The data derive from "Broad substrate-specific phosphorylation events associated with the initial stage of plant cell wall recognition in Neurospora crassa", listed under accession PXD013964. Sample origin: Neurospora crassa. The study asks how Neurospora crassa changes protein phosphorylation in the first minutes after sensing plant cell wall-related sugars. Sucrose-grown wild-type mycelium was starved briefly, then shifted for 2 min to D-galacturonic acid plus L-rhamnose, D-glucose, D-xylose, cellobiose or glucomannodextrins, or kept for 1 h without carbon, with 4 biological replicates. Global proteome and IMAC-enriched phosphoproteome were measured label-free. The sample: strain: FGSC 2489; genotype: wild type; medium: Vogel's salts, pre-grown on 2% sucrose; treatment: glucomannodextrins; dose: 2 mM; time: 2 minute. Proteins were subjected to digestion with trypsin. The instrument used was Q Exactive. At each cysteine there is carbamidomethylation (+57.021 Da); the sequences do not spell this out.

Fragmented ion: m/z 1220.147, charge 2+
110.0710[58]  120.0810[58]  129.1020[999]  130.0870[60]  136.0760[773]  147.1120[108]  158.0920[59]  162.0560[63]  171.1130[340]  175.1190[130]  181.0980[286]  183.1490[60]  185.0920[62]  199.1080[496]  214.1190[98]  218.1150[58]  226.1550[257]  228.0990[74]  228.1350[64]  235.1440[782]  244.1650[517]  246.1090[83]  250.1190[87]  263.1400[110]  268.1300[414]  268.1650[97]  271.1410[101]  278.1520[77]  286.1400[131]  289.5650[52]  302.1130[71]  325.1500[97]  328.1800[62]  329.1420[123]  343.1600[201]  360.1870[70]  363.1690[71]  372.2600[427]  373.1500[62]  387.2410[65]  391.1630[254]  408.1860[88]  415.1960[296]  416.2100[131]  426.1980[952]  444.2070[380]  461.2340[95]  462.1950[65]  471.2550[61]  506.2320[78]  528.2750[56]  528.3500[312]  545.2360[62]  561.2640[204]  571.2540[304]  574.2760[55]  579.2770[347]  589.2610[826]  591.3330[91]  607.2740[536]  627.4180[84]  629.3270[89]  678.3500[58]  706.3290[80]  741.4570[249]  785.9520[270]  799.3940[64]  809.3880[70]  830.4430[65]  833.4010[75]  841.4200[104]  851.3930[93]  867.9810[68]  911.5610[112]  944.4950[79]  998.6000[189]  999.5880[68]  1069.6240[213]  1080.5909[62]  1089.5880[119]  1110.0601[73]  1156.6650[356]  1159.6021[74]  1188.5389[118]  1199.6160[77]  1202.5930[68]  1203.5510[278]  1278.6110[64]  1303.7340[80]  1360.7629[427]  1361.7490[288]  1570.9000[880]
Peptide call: YVPTSGTYPLGFSASGINVGVKPK (prob. 99%)
Modifications: none; Formula: C113H175N27O33; Calculated mass: 2438.2846 Da; Share of listed intensity explained: 54%; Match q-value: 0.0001; Source protein: Arginine biosynthesis bifunctional protein ArgJ, mitochondrial (B9K17.150, A7UWD5); Residues: 46-69; Protein's organism: Neurospora crassa
Annotation: 120.0810 -> imm F, 129.1020 -> y1-H2O, 130.0870 -> y1-NH3, 136.0760 -> imm Y, 147.1120 -> y1, 226.1550 -> y2-H2O, 228.0990 -> int. TSG-H2O, 235.1440 -> a2, 244.1650 -> y2, 246.1090 -> int. TSG, 263.1400 -> b2, 268.1300 -> int. PTS-H2O, 268.1650 -> int. PLG, 271.1410 -> int. NVG, 286.1400 -> int. PTS, 343.1600 -> int. PTSG, 360.1870 -> b3, 372.2600 -> y3, 444.2070 -> int. PTSGT, 461.2340 -> b4, 528.3500 -> y5, 607.2740 -> int. PTSGTY, 627.4180 -> y6, 706.3290 -> b7, 741.4570 -> y7, 785.9520 -> y16^2, 851.3930 -> b8-H2O, 911.5610 -> y9, 998.6000 -> y10, 1069.6240 -> y11, 1080.5909 -> y22-NH3^2, 1156.6650 -> y12, 1303.7340 -> y13, 1360.7629 -> y14, 1570.9000 -> y16